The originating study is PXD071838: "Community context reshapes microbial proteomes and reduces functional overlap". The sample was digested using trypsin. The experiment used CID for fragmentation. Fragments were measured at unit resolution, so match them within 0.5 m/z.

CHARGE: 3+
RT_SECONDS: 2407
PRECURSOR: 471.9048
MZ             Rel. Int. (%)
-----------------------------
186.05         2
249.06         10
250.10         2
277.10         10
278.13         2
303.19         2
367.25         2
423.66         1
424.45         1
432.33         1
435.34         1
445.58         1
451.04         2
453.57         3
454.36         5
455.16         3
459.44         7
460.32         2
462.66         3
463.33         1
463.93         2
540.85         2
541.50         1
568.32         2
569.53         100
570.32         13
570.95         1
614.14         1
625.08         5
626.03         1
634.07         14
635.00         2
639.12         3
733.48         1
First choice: FEGYAISDVEKR
Certainty: high, 99%
Other contenders: none
Molecular formula: C63H96N16O21
Mass error: -0.7 ppm
Bond coverage: 4 of 11
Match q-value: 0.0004
Protein: Uncharacterized protein (SAMN02745229_03674, A0A1M6E648)
Location: 280-291
Species: Butyrivibrio fibrisolvens
Measured neutral mass: 1412.693 Da
Residues whose order the peaks leave open: A5-R12
Ion assignments:
a2+: 249.06
b2+: 277.10
y8++: 459.44
y9++: 540.85
y10++: 569.53
y11-H2O++: 625.08
y11++: 634.07